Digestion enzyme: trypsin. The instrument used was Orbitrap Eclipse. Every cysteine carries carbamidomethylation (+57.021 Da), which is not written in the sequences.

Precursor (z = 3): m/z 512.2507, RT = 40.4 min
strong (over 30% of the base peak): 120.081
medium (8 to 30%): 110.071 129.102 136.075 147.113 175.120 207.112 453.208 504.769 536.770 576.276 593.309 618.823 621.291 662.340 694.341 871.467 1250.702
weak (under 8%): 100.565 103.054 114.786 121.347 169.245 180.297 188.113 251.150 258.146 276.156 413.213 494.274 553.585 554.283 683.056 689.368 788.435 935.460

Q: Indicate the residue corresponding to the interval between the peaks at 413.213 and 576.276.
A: They sit 163.063 apart, and that matches tyrosine (Y) (residue mass 163.063).

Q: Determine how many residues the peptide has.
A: The peptide is 12 residues long.

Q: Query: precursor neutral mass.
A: 1533.730 Da, where the mass equals 3 times (m/z − 1.00728).

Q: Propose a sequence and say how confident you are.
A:
#1 FSDLHM[Oxidation]VLYHEK, secure, 99%

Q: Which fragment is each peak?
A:
m/z 147.113: y1
m/z 276.156: y2
m/z 413.213: y3
m/z 207.112: y3²⁺
m/z 576.276: y4
m/z 689.368: y5
m/z 788.435: y6
m/z 935.460: y7
m/z 536.770: y8²⁺
m/z 593.309: y9²⁺
m/z 694.341: y11²⁺
m/z 129.102: y1-H2O
m/z 258.146: y2-H2O
m/z 871.467: y7-CH4SO
m/z 504.769: y8-CH4SO²⁺
m/z 662.340: y11-CH4SO²⁺
m/z 621.291: b10-H2O²⁺
m/z 251.150: int(LH)
m/z 453.208: int(SDLH)
m/z 110.071: Imm-H
m/z 120.081: Imm-F
m/z 136.075: Imm-Y

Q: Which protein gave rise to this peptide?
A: DEAD/DEAH box helicase domain-containing protein (TGME49_294350, A0A125YTI6), residues 1550 to 1561.

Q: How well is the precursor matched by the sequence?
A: From the calculated m/z, 512.2501, an error of +1.1 ppm follows.